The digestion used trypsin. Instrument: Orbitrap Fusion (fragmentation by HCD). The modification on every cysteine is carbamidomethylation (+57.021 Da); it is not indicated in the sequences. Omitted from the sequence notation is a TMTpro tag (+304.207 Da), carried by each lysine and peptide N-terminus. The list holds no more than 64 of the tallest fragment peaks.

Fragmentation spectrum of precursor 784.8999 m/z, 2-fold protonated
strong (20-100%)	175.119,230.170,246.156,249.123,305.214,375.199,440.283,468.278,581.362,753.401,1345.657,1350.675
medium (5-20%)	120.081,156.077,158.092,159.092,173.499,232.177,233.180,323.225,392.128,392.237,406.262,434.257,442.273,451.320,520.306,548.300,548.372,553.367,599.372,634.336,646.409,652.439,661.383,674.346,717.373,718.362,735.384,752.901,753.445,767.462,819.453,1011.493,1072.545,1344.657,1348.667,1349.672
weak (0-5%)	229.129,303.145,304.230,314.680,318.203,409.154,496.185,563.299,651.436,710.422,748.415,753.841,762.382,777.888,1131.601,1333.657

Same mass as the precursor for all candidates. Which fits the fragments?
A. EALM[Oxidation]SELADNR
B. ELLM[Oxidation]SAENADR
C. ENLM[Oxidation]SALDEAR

Candidate C.

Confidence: almost certain, 99%
What each peak is: y_3 = 375.20; cleaved tag = 305.21; y_2 = 246.16; y_1 = 175.12; b_1 = 434.26; b_2 = 548.30; a_1 = 406.26; precursor-64(2+) = 752.90; y_1-17 = 158.09; b_3 = 661.38; y_6 = 674.35; a_2 = 520.31; y_2-17 = 229.13